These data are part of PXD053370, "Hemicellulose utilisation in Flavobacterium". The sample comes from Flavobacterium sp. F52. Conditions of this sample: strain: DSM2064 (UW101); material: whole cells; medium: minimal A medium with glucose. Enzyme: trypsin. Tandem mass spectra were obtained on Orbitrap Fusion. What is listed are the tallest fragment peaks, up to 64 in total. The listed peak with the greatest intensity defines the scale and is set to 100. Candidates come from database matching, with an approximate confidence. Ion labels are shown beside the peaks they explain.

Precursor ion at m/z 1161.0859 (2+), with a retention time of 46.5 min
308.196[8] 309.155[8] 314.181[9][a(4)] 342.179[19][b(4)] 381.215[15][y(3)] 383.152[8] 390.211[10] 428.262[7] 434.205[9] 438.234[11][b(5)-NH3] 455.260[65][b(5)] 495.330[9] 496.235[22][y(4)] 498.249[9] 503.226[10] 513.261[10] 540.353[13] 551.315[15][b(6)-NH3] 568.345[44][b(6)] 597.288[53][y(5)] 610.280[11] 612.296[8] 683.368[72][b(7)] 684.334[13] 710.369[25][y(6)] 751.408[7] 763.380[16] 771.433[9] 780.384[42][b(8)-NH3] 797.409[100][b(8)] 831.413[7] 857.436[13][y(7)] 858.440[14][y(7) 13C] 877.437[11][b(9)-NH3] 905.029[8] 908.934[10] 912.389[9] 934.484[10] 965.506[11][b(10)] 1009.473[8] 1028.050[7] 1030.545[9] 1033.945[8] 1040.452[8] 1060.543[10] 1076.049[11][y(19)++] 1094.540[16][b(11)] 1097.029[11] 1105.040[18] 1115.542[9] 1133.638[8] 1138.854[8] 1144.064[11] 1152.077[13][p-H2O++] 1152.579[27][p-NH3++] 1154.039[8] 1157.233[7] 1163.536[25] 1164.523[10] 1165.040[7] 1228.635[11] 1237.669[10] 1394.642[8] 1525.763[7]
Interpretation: IGGNIIDNPAELEQFLTDFSK
Reliability: 0.70
Lower-ranked matches: IGGNIIDNPAELEQFITDFSK [0.30]
Leucine and isoleucine cannot be told apart here.
Measured neutral mass: 2320.157 Da